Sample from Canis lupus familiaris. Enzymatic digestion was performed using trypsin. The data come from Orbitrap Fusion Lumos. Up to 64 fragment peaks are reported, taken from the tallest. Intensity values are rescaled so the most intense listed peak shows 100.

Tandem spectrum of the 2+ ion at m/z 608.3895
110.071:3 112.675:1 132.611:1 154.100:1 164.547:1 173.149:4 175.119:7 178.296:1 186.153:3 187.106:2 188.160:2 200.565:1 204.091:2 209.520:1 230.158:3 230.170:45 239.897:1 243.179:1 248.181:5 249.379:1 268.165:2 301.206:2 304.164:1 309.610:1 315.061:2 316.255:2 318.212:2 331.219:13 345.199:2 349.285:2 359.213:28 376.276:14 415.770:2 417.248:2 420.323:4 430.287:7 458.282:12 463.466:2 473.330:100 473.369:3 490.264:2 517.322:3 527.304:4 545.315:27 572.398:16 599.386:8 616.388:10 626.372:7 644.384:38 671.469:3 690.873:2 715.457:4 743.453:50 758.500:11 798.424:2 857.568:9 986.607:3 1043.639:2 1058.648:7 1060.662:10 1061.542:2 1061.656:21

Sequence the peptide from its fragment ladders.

Taking the precursor at m/z 608.3895 with its charge of 2+, we get a neutral mass of 1214.764 Da.

y series from the C-terminal end, starting value H2O + H+ (19.018):
y1 376.276: +357.258 = K(+229.16)
y2 473.330: +97.054 = P
y3 572.398: +99.068 = V
y4 671.469: +99.071 = V
y5 758.500: +87.031 = S
y6 857.568: +99.068 = V
Step from the last y ion to MH+: 358.20 = E with the terminal +229.16

The b ladder begins at 1.007 (a proton) and is read from the N-terminus:
b1 359.213: +358.206 = E with the terminal +229.16
b2 458.282: +99.069 = V
b3 545.315: +87.033 = S
b4 644.384: +99.069 = V
b5 743.453: +99.069 = V
From the end of the b ladder to the whole peptide (MH+, less water): 454.31 = maybe K(+229.16) + P; order not shown

[TMT6plex]-EVSVVPK[TMT6plex] is the matched peptide, and its calculated mass is 1214.764 Da.

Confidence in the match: 0.99
Peak labels:
int. VS 187.11
cleaved tag 230.17
a1 331.22
b1 359.21
y1 376.28
a2 430.29
b2 458.28
y2 473.33
a3 517.32
b3-H2O 527.30
b3 545.32
y3 572.40
prec-H2O++ 599.39
a4 616.39
b4-H2O 626.37
b4 644.38
y4 671.47
a5 715.46
b5 743.45
y5 758.50
y6 857.57